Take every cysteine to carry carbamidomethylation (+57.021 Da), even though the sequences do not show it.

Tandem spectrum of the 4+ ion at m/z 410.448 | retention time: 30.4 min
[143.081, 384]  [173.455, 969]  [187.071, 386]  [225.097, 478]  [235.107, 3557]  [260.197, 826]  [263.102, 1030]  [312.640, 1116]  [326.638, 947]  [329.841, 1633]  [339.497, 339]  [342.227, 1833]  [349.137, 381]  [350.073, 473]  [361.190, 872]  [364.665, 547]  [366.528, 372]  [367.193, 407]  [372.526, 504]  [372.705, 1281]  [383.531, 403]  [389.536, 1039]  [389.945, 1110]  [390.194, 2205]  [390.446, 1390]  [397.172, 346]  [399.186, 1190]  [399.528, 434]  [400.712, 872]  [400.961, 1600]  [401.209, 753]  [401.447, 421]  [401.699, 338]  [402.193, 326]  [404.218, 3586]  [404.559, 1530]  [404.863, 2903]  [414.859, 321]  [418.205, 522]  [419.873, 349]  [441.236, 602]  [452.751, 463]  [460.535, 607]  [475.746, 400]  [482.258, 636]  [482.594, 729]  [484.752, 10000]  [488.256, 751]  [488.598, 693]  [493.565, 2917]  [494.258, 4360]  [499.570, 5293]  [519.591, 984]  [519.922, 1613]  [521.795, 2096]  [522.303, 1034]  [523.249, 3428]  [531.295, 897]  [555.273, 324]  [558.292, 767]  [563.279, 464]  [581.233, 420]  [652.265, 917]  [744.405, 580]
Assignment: AAEHN(deam)GAPDRTEEIK, probability 25%; or something unlisted, probability 75%
Interpreted peaks: 143.081 b2; 260.197 y2; 326.638 b7^2; 329.841 y8^3; 372.526 y10^3; 460.535 b13^3; 494.258 y8^2; 499.570 y13^3; 523.249 y14^3; 558.292 y10^2; 581.233 b6; 652.265 b7

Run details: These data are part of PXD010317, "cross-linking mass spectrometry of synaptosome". The material is from Mus musculus. Sample conditions: run type: fraction series; strain: C57BL/6; material: hippocampus; extract: synaptosome fraction; treatment: DSSO cross-linking; fraction: SCX fraction 18. For digestion, trypsin was used. Mass spectrometer: LTQ Orbitrap Elite. Fragmentation method: CID.